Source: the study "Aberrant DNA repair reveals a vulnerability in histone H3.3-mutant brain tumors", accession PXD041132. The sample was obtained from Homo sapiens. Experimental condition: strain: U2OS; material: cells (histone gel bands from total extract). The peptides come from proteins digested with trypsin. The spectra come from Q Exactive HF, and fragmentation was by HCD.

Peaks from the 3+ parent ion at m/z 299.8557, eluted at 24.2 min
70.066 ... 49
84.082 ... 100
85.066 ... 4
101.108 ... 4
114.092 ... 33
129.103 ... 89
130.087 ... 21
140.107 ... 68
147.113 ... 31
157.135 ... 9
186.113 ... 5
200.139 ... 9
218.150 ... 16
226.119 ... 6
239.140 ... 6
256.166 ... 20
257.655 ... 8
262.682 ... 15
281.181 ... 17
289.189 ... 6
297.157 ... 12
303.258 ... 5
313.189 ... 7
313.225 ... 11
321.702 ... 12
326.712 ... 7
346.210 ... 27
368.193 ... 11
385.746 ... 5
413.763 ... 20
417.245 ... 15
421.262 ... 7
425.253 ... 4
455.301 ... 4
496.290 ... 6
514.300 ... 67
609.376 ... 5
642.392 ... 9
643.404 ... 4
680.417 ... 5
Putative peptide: AK[+56.0262]KPAGAAK
ID confidence: 90%
Alternatives: none close
Chemical formula: C40H72N12O11; Precursor mass error: +1.0 ppm; Explained intensity: 74%; Backbone bonds with an ion: 8 of 8; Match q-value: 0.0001; Protein: Histone H1.4 (H1-4, P10412); Organism: Homo sapiens; Precursor neutral mass: 896.545 Da
Fragment ions: imm P (70.066), imm K-NH3 (84.082), imm K (101.108), y1-H2O+ (129.103), y1-NH3+ (130.087), y1+ (147.113), y2-H2O+ (200.139), y2+ (218.150), internal PAG (226.119), b2-NH3+ (239.140), b2+ (256.166), y6++ (257.655), y3+ (289.189), internal PAGA (297.157), y7-NH3++ (313.189), internal K[+56.0262]K (313.225), y7++ (321.702), y4+ (346.210), internal PAGAA (368.193), y8++ (413.763), y5+ (417.245), y6+ (514.300), b6+ (609.376), y7+ (642.392), b7+ (680.417)